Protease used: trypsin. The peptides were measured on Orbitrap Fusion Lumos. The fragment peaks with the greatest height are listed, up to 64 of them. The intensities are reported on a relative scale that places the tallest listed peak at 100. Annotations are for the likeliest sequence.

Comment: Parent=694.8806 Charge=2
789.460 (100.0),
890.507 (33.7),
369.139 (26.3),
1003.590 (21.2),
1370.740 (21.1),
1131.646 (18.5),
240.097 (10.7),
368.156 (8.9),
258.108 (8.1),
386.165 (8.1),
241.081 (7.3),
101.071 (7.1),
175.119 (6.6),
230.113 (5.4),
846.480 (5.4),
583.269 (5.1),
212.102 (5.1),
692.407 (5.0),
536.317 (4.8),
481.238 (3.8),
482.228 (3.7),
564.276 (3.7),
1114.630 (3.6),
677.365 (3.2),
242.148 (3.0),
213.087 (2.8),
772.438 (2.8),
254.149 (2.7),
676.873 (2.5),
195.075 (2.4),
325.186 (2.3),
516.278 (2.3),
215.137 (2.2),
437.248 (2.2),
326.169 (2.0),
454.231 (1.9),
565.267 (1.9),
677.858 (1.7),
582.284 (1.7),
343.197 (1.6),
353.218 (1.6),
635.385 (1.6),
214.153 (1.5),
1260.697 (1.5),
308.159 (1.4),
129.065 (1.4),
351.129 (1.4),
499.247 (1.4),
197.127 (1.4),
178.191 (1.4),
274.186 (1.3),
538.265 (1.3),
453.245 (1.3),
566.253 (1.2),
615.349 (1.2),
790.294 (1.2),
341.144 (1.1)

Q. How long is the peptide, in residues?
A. 12 residues in total.

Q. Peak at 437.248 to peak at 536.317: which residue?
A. It works out to 99.069, which fits valine (V) (residue mass 99.068).

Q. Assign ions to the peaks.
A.
* 101.071 = a(1)
* 175.119 = y(1)
* 197.127 = internal-LT-H2O
* 214.153 = internal-QL-CO
* 215.137 = internal-LT
* 230.113 = a(2)
* 240.097 = b(2)-H2O
* 241.081 = b(2)-NH3
* 242.148 = internal-QL
* 254.149 = internal-PGV
* 258.108 = b(2)
* 274.186 = y(2)
* 325.186 = internal-QLT-H2O
* 343.197 = internal-QLT
* 353.218 = internal-PGVV
* 368.156 = b(3)-H2O
* 369.139 = b(3)-NH3
* 386.165 = b(3)
* 437.248 = y(3)
* 481.238 = b(4)-H2O
* 482.228 = b(4)-NH3
* 499.247 = b(4)
* 516.278 = internal-PGVVY
* 536.317 = y(4)
* 582.284 = b(5)-H2O
* 583.269 = b(5)-NH3
* 615.349 = internal-PGVVYV
* 635.385 = y(5)
* 692.407 = y(6)
* 772.438 = y(7)-NH3
* 789.460 = y(7)
* 890.507 = y(8)
* 1003.590 = y(9)
* 1114.630 = y(10)-NH3
* 1131.646 = y(10)
* 1260.697 = y(11)

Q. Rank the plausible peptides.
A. QEQLTPGVVYVR
Certainty: very strong

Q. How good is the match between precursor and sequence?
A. Referenced to the computed m/z of 694.8803, the error is +0.5 ppm.